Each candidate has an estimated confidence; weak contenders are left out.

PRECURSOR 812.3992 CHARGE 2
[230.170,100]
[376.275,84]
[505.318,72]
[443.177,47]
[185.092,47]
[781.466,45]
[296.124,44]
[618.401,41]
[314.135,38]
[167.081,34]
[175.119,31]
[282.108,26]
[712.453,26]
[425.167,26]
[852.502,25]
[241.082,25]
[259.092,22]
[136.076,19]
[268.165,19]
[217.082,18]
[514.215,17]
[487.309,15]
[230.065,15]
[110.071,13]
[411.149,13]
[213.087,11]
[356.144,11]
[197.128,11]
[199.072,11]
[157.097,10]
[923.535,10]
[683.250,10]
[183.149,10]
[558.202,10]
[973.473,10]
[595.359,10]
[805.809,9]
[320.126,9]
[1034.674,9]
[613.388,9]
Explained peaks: 136.08 (Y immonium) | 157.10 (internal PS-CO) | 167.08 (internal PS-H2O) | 185.09 (internal PS) | 199.07 (internal SE-H2O) | 213.09 (internal DP) | 217.08 (internal SE) | 230.17 (intact tag) | 241.08 (b2-H2O) | 259.09 (b2) | 296.12 (internal PSE-H2O) | 314.14 (internal PSE) | 356.14 (b3) | 376.28 (y1) | 425.17 (b4-H2O) | 443.18 (b4) | 487.31 (y2-H2O) | 505.32 (y2) | 514.22 (internal PSEEA) | 618.40 (y3) | 683.25 (b6-H2O) | 781.47 (y4) | 852.50 (y5) | 923.54 (y6)
Candidates, best first:
- (ac)-TDPSEEAAYIEK(tmt) (confidence 99%)
Theoretical neutral mass: 1622.7878 Da
Precursor mass error: -2.5 ppm
Bonds covered: 9 of 11
From protein: Apoptosis inhibitor 5 (KIW84_073065, A0A9D4VMM3)
Location: 55-66

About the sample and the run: Species: Lathyrus oleraceus subsp. oleraceus. Recorded for this sample: material: seed protein isolate. Proteolysis was carried out with trypsin. Which instrument and fragmentation? Q Exactive and HCD.